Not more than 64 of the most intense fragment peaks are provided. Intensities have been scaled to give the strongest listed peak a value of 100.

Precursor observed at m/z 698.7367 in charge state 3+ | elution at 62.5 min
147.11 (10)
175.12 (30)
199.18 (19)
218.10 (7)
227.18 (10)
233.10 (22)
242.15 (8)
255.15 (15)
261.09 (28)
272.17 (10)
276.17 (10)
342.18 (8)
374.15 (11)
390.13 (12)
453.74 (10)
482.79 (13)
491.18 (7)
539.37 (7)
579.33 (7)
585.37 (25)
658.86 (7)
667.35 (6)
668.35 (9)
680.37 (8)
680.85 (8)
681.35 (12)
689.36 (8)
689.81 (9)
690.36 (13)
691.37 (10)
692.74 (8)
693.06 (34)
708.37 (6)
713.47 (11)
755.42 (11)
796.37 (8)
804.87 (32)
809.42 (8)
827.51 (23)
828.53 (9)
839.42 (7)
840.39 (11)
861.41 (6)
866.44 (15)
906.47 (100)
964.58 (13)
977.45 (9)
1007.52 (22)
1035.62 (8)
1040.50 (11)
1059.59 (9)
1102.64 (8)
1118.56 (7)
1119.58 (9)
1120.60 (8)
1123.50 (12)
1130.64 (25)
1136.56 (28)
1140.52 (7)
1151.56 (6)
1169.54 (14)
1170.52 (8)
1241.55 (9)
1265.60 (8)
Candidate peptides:
#1 RVALVTFNSAAHNKPSLIR - 0.90
Modified residues: none | Chemical formula: C93H156N30O25 | Theoretical neutral mass: 2093.1858 Da | Backbone bonds with an ion: 7 of 18 | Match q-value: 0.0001 | From protein: Cullin-associated NEDD8-dissociated protein 1 (CAND1, Q86VP6) | Residues: 1024-1042 | Measured neutral mass: 2093.188 Da | Order not fixed by the main ion series: R1-V5, T6-A10, P15-I18
Assigned peaks:
147.11 (10) [n/a]
175.12 (30) [y1]
199.18 (19) [n/a]
218.10 (7) [n/a]
227.18 (10) [n/a]
233.10 (22) [n/a]
242.15 (8) [n/a]
255.15 (15) [n/a]
261.09 (28) [n/a]
272.17 (10) [n/a]
276.17 (10) [n/a]
342.18 (8) [n/a]
374.15 (11) [n/a]
390.13 (12) [n/a]
453.74 (10) [n/a]
482.79 (13) [y8^2]
491.18 (7) [n/a]
539.37 (7) [b5]
579.33 (7) [n/a]
585.37 (25) [y5]
658.86 (7) [n/a]
667.35 (6) [n/a]
668.35 (9) [n/a]
680.37 (8) [n/a]
680.85 (8) [n/a]
681.35 (12) [n/a]
689.36 (8) [n/a]
689.81 (9) [n/a]
690.36 (13) [n/a]
691.37 (10) [b13^2]
692.74 (8) [p-H2O^3]
693.06 (34) [p-NH3^3]
708.37 (6) [n/a]
713.47 (11) [y6]
755.42 (11) [b14^2]
796.37 (8) [n/a]
804.87 (32) [n/a]
809.42 (8) [n/a]
827.51 (23) [y7]
828.53 (9) [n/a]
839.42 (7) [n/a]
840.39 (11) [n/a]
861.41 (6) [n/a]
866.44 (15) [n/a]
906.47 (100) [n/a]
964.58 (13) [y8]
977.45 (9) [n/a]
1007.52 (22) [n/a]
1035.62 (8) [y9]
1040.50 (11) [n/a]
1059.59 (9) [b10]
1102.64 (8) [a11]
1118.56 (7) [n/a]
1119.58 (9) [n/a]
1120.60 (8) [n/a]
1123.50 (12) [n/a]
1130.64 (25) [b11]
1136.56 (28) [n/a]
1140.52 (7) [n/a]
1151.56 (6) [n/a]
1169.54 (14) [n/a]
1170.52 (8) [n/a]
1241.55 (9) [n/a]
1265.60 (8) [n/a]

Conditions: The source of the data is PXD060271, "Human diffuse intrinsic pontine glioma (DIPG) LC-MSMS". organism=Homo sapiens. The study examines how H3.3K27M oncohistones drive CREB5/ID1 expression to sustain stem-like states in diffuse intrinsic pontine glioma (DIPG) cells, and how CREB5 works with the chromatin remodeler BRG1. This dataset is an anti-Flag immunoprecipitation mass spectrometry experiment in DIPG cells, comparing a Flag-tagged bait with an empty vector control. Proteolytic enzyme: trypsin. Instrument used: Q Exactive HF. Fragmentation used: HCD.